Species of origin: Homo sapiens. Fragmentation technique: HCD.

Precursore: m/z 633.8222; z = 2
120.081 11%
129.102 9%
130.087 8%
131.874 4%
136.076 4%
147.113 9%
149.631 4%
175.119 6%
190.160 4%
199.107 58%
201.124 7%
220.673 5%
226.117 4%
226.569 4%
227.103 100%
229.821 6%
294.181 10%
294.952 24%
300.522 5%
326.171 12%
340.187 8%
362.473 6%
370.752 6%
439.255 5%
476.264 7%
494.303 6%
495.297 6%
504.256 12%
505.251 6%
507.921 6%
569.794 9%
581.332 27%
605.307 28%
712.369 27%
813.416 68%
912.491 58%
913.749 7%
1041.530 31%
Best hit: GAPEVTMSSLFK
Match confidence: 0.99
PTMs: none | Formula: C56H91N13O18S | Monoisotopic mass: 1265.6326 Da | Share of listed intensity explained: 78% | Protein match: Mitochondrial adenyl nucleotide antiporter SLC25A25 (SLC25A25, Q6KCM7) | Location: 413-424 | Neutral mass: 1265.630 Da | Residues the ladder does not order: S9-L10
Interpreted peaks: 120.081 [imm. F]; 129.102 [y1-H2O]; 130.087 [y1-NH3]; 147.113 [y1]; 199.107 [PE-CO internal]; 201.124 [VT internal]; 226.117 [b3]; 227.103 [PE internal]; 294.181 [y2]; 326.171 [PEV internal]; 494.303 [y4]; 569.794 [y10++]; 581.332 [y5]; 605.307 [y11++]; 712.369 [y6]; 813.416 [y7]; 912.491 [y8]; 1041.530 [y9]